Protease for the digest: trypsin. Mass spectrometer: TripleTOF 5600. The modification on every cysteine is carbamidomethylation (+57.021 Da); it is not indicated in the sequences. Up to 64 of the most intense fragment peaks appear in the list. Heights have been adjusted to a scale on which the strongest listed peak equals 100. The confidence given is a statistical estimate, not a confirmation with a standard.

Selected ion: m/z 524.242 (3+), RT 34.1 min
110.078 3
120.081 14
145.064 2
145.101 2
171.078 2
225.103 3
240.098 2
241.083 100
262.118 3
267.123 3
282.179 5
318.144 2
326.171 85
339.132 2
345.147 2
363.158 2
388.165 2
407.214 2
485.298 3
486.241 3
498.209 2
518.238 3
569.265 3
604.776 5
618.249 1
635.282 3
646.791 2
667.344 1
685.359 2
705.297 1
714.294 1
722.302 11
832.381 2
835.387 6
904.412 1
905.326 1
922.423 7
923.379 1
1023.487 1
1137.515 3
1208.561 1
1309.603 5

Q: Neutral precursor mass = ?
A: The value is 1569.704 Da, the product of (m/z − 1.00728) and 3.

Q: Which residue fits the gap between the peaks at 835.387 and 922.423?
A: A residue mass of 87.032, that of serine (S), matches the observed gap of 87.036.

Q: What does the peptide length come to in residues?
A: Peptide length = 14 residues.

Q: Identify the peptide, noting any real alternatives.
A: GGFTANTSLSHYCR
Confidence in the match: high

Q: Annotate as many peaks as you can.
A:
ion	m/z
y3	498.209
y4	635.282
y4^2	318.144
y5	722.302
y6	835.387
y7	922.423
y8	1023.487
y9	1137.515
y9^2	569.265
y10	1208.561
y10^2	604.776
y11	1309.603
b3	262.118
y4-NH3	618.249
y7-H2O	904.412
y11-NH3^2	646.791
b9-NH3	832.381
prec-H2O^3	518.238
SHY internal	388.165
immonium F	120.081

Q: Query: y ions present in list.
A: y3, y4, y5, y6, y7, y8, y9, y10 and y11.